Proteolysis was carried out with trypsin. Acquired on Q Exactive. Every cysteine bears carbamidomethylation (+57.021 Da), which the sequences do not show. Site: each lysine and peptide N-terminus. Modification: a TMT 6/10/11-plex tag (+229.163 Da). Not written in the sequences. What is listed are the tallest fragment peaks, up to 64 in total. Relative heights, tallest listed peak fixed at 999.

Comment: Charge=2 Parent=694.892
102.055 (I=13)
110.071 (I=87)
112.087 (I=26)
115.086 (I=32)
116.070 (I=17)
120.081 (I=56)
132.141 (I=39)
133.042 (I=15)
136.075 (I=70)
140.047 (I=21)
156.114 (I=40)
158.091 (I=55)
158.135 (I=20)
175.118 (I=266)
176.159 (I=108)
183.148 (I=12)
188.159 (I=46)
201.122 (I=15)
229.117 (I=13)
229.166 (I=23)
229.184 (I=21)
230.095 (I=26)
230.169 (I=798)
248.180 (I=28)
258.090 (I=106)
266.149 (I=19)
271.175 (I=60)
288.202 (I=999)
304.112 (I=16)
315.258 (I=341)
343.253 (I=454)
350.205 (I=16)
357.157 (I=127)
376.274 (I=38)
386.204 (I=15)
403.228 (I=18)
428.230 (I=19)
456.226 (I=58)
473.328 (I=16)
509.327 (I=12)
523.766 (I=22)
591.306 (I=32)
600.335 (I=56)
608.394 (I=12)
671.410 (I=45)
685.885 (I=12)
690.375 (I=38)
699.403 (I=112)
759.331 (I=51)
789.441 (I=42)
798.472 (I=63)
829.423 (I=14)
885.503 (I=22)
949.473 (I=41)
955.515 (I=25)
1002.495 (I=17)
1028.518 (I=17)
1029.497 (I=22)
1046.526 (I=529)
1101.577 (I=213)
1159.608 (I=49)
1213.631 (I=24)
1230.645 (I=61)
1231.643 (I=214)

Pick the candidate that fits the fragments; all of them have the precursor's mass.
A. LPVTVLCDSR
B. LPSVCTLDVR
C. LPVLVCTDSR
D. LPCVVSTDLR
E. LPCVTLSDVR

D; LPCVVSTDLR.

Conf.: very high, 99%
Annotation: 112.087 (immonium R-17); 133.042 (immonium C(cam)); 158.091 (y1-17); 175.118 (y1); 201.122 (internal-DL-28); 229.117 (internal-DL); 230.095 (internal-PC-28); 230.169 (whole tag); 258.090 (internal-PC); 271.175 (y2-17); 288.202 (y2); 304.112 (internal-STD); 315.258 (a1); 343.253 (b1); 357.157 (internal-PCV); 386.204 (y3-17); 403.228 (y3); 456.226 (internal-PCVV); 523.766 (y9(2+)); 591.306 (y5); 600.335 (b3); 671.410 (a4); 685.885 (prec-18(2+)); 690.375 (y6); 699.403 (b4); 789.441 (y7); 798.472 (b5); 885.503 (b6); 949.473 (y8); 1028.518 (y9-18); 1029.497 (y9-17); 1046.526 (y9); 1101.577 (b8)